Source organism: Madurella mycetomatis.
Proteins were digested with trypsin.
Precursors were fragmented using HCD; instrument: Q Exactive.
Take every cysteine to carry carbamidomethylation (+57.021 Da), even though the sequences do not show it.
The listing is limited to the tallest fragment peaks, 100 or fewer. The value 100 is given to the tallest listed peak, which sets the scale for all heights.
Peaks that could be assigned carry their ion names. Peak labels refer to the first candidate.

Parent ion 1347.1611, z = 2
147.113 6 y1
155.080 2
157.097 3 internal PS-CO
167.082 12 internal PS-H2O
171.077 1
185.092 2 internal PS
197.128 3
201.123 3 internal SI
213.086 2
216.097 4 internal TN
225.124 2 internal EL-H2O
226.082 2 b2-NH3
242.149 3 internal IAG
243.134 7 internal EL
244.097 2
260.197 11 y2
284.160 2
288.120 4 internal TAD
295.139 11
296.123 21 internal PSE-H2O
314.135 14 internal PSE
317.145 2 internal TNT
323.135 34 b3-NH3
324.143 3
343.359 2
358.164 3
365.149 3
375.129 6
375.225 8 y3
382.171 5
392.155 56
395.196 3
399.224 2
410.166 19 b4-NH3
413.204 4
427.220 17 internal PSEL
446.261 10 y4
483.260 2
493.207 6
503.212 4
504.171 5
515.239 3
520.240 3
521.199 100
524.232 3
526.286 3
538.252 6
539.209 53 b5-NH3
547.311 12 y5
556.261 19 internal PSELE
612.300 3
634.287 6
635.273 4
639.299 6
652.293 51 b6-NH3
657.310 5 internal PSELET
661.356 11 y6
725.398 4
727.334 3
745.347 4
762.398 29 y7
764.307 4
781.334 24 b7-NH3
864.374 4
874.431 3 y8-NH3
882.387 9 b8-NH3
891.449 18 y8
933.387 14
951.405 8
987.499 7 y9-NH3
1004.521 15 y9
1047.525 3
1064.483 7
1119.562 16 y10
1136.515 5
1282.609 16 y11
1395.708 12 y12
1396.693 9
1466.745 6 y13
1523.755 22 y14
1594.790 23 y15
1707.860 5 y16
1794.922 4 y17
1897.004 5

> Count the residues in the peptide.
25 residues.

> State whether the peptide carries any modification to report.
No, nothing to report.

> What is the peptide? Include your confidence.
#1 QNPSELETSIAGALYDLETNTADLK (0.99)